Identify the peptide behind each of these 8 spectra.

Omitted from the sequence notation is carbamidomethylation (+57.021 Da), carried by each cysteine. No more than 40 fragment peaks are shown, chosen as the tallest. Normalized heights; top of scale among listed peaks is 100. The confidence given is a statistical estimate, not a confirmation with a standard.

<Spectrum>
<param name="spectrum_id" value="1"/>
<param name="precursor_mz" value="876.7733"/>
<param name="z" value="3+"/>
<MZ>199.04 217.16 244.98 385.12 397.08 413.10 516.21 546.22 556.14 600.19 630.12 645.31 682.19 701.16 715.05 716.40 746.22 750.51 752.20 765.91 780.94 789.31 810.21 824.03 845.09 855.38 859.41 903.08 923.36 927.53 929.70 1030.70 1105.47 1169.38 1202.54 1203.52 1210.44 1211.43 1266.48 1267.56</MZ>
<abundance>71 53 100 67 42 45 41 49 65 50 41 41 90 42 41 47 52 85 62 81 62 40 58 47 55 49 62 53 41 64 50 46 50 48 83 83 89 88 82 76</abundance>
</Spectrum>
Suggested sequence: VVGELFGSGQM[+15.9949]QLPFVLQSAETM[+15.9949]K
How sure: strong, 90%
Protein: Methionine synthase (Tery_2492, Q111X5); Location: 706-729; Order not shown by the fragments: G3-E4, L5-F6, G7-S8, G9-L13, F15-V16, S19-K24
Peak identities: 682.19 y6; 1266.48 y11; 1267.56 y11 M+1; 199.04 b2; 385.12 b4; 810.21 y7; 1169.38 y10; 923.36 y8; 645.31 b6; 789.31 b8

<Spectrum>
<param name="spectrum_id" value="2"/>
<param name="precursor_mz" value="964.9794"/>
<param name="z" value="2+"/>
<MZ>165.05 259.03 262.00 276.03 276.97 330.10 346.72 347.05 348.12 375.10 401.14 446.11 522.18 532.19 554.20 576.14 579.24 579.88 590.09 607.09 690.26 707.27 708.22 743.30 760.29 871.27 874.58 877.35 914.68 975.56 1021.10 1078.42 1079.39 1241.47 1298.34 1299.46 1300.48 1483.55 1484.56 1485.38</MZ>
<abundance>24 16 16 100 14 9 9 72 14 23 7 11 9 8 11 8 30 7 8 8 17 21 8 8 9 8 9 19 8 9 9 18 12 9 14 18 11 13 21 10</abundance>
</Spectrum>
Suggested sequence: FQAVGQGYNSGLQGFIDK
How sure: very strong, 99%
Protein: Stress protein (Tery_0707, Q118D3); Location: 170-187; Order not shown by the fragments: F1-Q2, G5-G7, N9-S10, G11-L12, D17-K18
Peak identities: 276.03 b2; 347.05 b3; 579.24 y5; 375.10 y3; 707.27 y6; 877.35 y8; 1078.42 y10; 690.26 y6-17; 259.03 b2-17; 262.00 y2; 1483.55 y14; 1079.39 y10 M+1; 446.11 b4; 522.18 y4; 1241.47 y11; 330.10 b3-17; 708.22 y6 M+1

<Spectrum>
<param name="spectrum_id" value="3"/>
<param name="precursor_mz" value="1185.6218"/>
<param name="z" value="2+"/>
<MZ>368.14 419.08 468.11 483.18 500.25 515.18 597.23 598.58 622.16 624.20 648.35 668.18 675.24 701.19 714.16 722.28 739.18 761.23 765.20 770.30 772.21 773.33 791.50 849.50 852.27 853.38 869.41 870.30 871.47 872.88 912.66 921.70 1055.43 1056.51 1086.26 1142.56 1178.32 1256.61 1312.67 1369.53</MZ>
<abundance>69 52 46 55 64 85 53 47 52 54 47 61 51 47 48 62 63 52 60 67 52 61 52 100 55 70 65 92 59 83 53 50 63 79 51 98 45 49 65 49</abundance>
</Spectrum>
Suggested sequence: SILWNDSEIGISWPINGIEVK
How sure: strong, 90%
Protein: dTDP-4-dehydrorhamnose 3,5-epimerase (Tery_1346, Q116B4); Location: 144-164; Order not shown by the fragments: S1-W4, N5-I9, G10-I11, P14-K21
Peak identities: 1142.56 y10; 869.41 y8; 1312.67 y12; 500.25 b4; 1055.43 y9; 597.23 b5-17

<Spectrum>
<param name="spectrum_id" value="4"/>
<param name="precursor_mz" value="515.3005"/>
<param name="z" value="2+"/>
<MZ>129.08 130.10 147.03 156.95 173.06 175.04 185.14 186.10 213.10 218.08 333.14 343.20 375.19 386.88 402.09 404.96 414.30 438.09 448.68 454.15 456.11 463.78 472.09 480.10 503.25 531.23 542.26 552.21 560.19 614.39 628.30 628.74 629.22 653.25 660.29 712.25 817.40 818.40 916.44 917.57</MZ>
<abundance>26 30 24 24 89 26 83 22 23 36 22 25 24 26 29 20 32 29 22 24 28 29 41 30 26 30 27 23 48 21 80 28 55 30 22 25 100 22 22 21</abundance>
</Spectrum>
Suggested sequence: IVGTVLNDAK
How sure: very strong, 99%
Protein: D-galactose/methyl-galactoside binding periplasmic protein MglB (Tery_0801, Q117V6); Location: 280-289; Order not shown by the fragments: G3-V5, L6-N7
Peak identities: 817.40 y8; 185.14 a2; 560.19 y5; 218.08 y2; 130.10 y1-17; 542.26 y5-18; 129.08 y1-18; 343.20 a4; 147.03 y1; 213.10 b2; 818.40 y8 M+1; 916.44 y9; 333.14 y3

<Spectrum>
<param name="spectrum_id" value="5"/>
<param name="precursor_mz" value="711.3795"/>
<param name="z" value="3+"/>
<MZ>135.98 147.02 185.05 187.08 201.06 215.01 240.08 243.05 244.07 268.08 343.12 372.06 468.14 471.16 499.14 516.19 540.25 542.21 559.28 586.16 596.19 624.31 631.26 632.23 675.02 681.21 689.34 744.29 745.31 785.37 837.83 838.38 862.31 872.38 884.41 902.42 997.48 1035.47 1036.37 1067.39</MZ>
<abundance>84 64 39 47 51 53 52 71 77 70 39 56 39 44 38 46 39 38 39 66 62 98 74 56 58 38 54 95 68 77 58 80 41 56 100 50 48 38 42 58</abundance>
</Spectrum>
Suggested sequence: VTGVNDILPSTYQIDQQIK
How sure: very strong, 99%
Protein: Histidine--tRNA ligase (hisS, Q118Q2); Location: 9-27; Order not shown by the fragments: V1-T2, G3-N5, I7-T11, Q16-I18
Peak identities: 744.29 y6; 135.98 imm(Y); 631.26 y5; 586.16 b6; 147.02 y1; 872.38 y7; 240.08 b3-18; 201.06 b2; 516.19 y4; 471.16 b5; 540.25 b11-18^2; 1035.47 y8

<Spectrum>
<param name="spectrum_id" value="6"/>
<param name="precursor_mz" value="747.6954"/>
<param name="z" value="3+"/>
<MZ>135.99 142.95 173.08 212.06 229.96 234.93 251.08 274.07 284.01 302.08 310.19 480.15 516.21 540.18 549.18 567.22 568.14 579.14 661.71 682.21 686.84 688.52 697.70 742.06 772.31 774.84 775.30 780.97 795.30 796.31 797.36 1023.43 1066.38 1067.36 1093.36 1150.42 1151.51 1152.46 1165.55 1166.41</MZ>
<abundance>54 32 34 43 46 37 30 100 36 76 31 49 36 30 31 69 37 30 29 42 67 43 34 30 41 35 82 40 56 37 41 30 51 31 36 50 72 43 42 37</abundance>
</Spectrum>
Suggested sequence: DWVYEPSAKVTNEEIGFEK
How sure: strong, 90%
Protein: Nitrogenase protein alpha chain (nifD, O84929); Location: 202-220; Order not shown by the fragments: D1-W2, V3-E5, P6-K9, T11-I15, G16-K19
Peak identities: 274.07 a2; 775.30 y14^2; 302.08 b2; 135.99 imm(Y); 1066.38 y9; 480.15 y4; 1165.55 y10; 1166.41 y10 M+1; 1067.36 y9 M+1; 579.14 b10-18^2; 742.06 parent-18^3

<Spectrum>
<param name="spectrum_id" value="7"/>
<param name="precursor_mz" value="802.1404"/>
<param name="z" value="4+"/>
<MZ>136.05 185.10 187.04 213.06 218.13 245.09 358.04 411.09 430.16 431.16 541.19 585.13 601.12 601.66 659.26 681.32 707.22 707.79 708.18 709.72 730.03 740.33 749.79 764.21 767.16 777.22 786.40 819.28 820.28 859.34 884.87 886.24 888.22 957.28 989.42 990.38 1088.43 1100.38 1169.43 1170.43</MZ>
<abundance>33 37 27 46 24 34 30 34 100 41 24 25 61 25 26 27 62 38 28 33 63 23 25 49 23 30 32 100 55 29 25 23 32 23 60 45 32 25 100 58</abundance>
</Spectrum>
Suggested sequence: IVIGEGERDEAPM[+15.9949]LYIGEEVGICTQPDAK
How sure: strong, 90%
Protein: D-fructose 1,6-bisphosphatase class 2/sedoheptulose 1,7-bisphosphatase (Tery_0948, Q117I5); Location: 53-81; Order not shown by the fragments: I1-V2, I3-A11, P12-M13, Y15-E19, G21-I22, T24-Q25, P26-D27, A28-K29
Peak identities: 1169.43 b11; 430.16 y4; 819.28 y7; 707.22 b13^2; 989.42 y9; 1170.43 b11 M+1; 820.28 y7 M+1; 764.21 b14^2; 213.06 b2; 990.38 y9 M+1; 431.16 y4 M+1; 185.10 a2; 136.05 imm(Y); 1088.43 y10; 659.26 y6; 1100.38 b20-18^2 or b20-17^2; 585.13 b11^2; 749.79 y14-18^2; 218.13 y2

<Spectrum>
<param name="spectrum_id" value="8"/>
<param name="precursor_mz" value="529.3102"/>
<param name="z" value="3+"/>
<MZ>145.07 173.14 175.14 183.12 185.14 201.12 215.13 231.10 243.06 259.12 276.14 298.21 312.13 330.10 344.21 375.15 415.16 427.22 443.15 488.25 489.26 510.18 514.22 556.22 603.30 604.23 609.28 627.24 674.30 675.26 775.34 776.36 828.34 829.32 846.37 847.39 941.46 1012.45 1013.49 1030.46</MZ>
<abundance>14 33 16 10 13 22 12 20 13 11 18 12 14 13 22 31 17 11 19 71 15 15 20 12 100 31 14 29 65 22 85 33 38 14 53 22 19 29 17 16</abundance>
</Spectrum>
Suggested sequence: VTELIALATADLVTR
How sure: very strong, 99%
Protein: Carbohydrate-selective porin OprB (Tery_4466, Q10WC1); Location: 63-77; Order not shown by the fragments: V1-T2
Peak identities: 603.30 y5; 775.34 y7; 488.25 y4; 674.30 y6; 846.37 y8; 776.36 y7 M+1; 173.14 a2; 375.15 y3; 604.23 y5 M+1; 627.24 b6; 1012.45 y10-18; 847.39 y8 M+1; 201.12 b2; 675.26 y6 M+1; 941.46 y9-18; 443.15 b4; 276.14 y2; 1013.49 y10-18 M+1; 175.14 y1; 1030.46 y10; 489.26 y4 M+1; 312.13 b3-18; 609.28 b6-18; 330.10 b3; 556.22 b5; 259.12 y2-17; 183.12 b2-18

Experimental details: Taxonomy: Trichodesmium erythraeum IMS101. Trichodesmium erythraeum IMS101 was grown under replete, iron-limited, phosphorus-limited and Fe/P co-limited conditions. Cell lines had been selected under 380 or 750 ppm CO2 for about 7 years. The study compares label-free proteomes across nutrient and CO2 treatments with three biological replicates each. Recorded for this sample: strain: IMS101. Digestion: trypsin. Acquisition was done on Orbitrap Fusion. Fragment m/z values are accurate only to about 0.5.